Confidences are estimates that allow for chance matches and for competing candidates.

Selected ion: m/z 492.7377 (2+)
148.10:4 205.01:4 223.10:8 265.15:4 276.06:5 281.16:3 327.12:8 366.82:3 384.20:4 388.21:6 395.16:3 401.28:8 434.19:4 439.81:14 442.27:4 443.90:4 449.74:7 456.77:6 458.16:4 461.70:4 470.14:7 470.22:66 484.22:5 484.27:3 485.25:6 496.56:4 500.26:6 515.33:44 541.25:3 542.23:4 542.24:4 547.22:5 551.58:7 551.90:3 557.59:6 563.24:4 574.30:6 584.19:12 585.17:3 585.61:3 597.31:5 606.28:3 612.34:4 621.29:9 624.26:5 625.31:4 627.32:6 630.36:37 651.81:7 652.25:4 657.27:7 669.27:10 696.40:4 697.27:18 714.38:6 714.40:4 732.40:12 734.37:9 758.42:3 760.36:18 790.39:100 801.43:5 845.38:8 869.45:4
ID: (+57.02)-HC(+57.02)DNLLR (0.60); H(+57.02)C(+57.02)DNLLR (0.30)
The site of the modification is ambiguous.
Protein: Acylglycerol kinase, mitochondrial (AGK, Q53H12)
Peak annotations for the first candidate: 276.06 [internal-C(+57.02)D], 327.12 [a(2)], 401.28 [y(3)], 470.14 [b(3)], 484.22 [parent-17^2+], 515.33 [y(4)], 584.19 [b(4)], 612.34 [y(5)-18], 630.36 [y(5)], 669.27 [a(5)], 697.27 [b(5)], 790.39 [y(6)]

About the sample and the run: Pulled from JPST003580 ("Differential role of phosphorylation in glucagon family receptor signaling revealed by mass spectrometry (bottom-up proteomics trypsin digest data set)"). This sample is of Homo sapiens origin. The sample: strain: FreeStyle 293-F; material: cells; treatment: biotinylated GCGR agonist; dose: 1 µM; time: 10 min. The proteins were cleaved with trypsin.